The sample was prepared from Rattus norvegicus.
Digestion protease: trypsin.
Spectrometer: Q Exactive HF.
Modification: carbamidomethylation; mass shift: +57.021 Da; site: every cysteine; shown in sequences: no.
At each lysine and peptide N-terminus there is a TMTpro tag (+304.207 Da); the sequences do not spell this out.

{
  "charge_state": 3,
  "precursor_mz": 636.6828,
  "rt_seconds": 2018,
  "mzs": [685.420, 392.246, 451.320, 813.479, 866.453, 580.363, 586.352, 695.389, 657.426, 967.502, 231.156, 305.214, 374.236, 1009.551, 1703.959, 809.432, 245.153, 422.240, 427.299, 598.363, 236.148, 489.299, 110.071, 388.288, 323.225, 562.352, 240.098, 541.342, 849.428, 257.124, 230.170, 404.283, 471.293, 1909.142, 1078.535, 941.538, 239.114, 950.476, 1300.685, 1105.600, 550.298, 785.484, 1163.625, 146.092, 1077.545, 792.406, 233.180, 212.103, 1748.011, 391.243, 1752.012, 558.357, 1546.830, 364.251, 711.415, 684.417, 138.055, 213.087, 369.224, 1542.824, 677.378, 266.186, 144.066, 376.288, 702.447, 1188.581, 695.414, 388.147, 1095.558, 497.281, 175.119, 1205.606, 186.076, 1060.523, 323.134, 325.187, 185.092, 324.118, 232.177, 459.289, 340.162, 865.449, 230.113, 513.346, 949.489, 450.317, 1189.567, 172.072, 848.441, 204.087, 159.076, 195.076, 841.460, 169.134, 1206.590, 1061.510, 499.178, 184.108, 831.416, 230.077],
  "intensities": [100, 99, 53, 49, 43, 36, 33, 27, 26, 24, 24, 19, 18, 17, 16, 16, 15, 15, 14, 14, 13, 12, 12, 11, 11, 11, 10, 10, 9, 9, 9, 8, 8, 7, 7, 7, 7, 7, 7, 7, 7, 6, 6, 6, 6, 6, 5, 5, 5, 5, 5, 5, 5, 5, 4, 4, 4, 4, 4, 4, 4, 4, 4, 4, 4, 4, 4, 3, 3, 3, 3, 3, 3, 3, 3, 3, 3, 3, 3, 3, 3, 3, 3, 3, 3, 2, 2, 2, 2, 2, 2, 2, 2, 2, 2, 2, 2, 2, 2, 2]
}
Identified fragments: 451.320 y1, 580.363 y2, 695.389 y3, 809.432 y4, 866.453 y5, 967.502 y6, 1095.558 y7, 392.246 b1, 489.299 b2, 586.352 b3, 685.420 b4, 813.479 b5, 941.538 b6, 562.352 y2-H2O, 677.378 y3-H2O, 792.406 y4-NH3, 848.441 y5-H2O, 849.428 y5-NH3, 949.489 y6-H2O, 950.476 y6-NH3, 1077.545 y7-H2O, 1078.535 y7-NH3, 1205.606 y8-H2O, 1206.590 y8-NH3, 471.293 b2-H2O, 364.251 a1, 558.357 a3, 657.426 a4, 785.484 a5, 159.076 int(TG), 172.072 int(GN), 212.103 int(QT-H2O), 230.077 int(ND), 230.113 int(QT), 257.124 int(QQ), 325.187 int(PVQ), 388.147 int(TGND), 422.240 int(PPVQ), 550.298 int(PPVQQ), 305.214 cleaved tag
Putative peptide: SPPVQQTGNDEK
Confidence: 99%
Mods: only the fixed ones
Mass error: +1.1 ppm
Cleavages seen: 11 of 11
Species: Rattus norvegicus
Residues whose order the peaks leave open: none